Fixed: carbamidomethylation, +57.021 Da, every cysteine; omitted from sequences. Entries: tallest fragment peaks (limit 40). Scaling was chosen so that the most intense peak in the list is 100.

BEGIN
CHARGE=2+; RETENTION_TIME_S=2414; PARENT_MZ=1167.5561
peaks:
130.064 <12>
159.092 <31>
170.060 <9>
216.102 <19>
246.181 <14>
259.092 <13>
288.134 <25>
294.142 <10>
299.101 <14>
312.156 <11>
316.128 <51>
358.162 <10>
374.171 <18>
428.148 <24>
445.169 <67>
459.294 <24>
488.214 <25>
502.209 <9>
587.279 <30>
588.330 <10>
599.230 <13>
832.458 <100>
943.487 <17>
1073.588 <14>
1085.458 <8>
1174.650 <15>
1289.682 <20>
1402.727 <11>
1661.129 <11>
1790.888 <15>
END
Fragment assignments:
- y2, 246.181
- y4, 459.294
- y5, 588.330
- y7, 832.458
- y9, 1073.588
- y10, 1174.650
- y11, 1289.682
- y16, 1790.888
- b2, 316.128
- b3, 445.169
- y8-NH3, 943.487
- a2, 288.134
- int(EE), 259.092
- int(EEV), 358.162
- int(PFE), 374.171
- int(PFEN), 488.214
- int(PFENV), 587.279
- immonium W, 159.092
ID: WEEVTDGDLDTLQPFENVVK
Est. probability: 99%
Next best: none close
PTMs: none
Monoisotopic mass: 2333.1063 Da
Matched intensity: 77%
Backbone bonds with an ion: 10 of 19
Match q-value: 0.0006
Peptide ends: one end was not made by the enzyme
Order not fixed by the main ion series: W1-E2, T5-L9, L12-Q13, P14-F15, N17-V18, V19-K20

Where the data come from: enzyme=trypsin. These are HCD spectra acquired on Orbitrap Exploris 240.